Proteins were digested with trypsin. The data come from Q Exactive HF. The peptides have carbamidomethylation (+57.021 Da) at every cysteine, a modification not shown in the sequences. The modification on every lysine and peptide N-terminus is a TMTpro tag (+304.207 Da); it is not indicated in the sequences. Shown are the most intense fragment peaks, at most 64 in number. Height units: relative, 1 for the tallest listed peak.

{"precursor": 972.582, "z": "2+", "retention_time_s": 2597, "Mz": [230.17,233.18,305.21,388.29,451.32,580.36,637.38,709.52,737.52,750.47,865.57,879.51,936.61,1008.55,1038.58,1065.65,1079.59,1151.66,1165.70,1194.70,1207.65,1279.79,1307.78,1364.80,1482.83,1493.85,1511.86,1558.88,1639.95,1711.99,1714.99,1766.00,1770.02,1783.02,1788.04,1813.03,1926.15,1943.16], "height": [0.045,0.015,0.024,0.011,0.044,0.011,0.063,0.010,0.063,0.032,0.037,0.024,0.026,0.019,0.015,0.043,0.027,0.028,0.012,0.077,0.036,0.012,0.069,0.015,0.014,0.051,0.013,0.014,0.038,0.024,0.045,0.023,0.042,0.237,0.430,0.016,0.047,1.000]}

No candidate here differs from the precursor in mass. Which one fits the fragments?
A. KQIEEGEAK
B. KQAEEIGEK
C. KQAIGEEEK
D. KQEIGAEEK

KQAEEIGEK, option B.

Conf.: 0.99
Marked peaks: 305.21 is whole tag | 451.32 is y1 | 580.36 is y2 | 637.38 is y3 | 709.52 is a1 | 737.52 is b1 | 750.47 is y4 | 865.57 is b2 | 879.51 is y5 | 936.61 is b3 | 1008.55 is y6 | 1065.65 is b4 | 1079.59 is y7 | 1194.70 is b5 | 1207.65 is y8 | 1279.79 is a6 | 1307.78 is b6 | 1364.80 is b7 | 1493.85 is b8